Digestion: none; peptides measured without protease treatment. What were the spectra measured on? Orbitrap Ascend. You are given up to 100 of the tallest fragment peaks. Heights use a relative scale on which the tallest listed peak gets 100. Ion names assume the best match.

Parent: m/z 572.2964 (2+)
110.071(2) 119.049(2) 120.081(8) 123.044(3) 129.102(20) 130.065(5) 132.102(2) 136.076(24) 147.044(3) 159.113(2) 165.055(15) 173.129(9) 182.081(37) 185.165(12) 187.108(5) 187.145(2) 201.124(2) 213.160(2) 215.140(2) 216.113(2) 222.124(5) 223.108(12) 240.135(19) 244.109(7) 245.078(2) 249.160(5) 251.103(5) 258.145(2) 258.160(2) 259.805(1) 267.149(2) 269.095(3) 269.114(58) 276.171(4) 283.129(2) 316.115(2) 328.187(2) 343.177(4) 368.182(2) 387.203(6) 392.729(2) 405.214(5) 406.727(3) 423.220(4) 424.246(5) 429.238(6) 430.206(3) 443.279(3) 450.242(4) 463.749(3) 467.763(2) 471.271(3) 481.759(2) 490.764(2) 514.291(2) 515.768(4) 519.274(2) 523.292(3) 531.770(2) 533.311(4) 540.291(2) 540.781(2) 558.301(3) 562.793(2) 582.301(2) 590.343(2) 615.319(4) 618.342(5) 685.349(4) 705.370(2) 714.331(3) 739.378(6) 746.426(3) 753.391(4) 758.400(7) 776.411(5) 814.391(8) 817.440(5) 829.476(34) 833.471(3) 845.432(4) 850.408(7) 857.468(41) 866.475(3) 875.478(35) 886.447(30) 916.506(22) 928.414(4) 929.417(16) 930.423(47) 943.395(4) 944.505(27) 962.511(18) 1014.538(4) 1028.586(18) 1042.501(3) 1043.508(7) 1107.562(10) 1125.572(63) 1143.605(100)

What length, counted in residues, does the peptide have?
The peptide is 9 residues long.

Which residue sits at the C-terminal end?
Tyrosine (Y)

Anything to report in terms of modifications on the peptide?
No modifications to list.

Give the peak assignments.
ion	m/z
y(1)	182.081
y(2)	269.114
y(3)	368.182
y(6)	739.378
y(7)	886.447
y(8)	1014.538
b(2)	258.145
b(3)	405.214
b(4)	533.311
b(6)	776.411
b(7)	875.478
b(8)	962.511
b(8)++	481.759
y(2)-H2O	251.103
b(2)-H2O	240.135
b(3)-H2O	387.203
b(6)-H2O	758.400
b(7)-H2O	857.468
b(7)-H2O++	429.238
b(8)-H2O	944.505
int GWV	343.177
int GWVS	430.206
int KGWV	471.271
int FKGW	519.274
immonium F	120.081
immonium Y	136.076

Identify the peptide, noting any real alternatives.
EKFKGWVSY
Estimated probability: 99%

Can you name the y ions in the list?
y1, y2, y3, y6, y7 and y8.

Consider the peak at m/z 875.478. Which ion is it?
m/z 875.478 represents b(7), namely the first 7 residues (EKFKGWV), charge 1+.

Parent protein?
Rho GTPase-activating protein 7 (DLC1, Q96QB1), residues 1338 to 1346.

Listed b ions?
b2, b3, b4, b6, b7 and b8.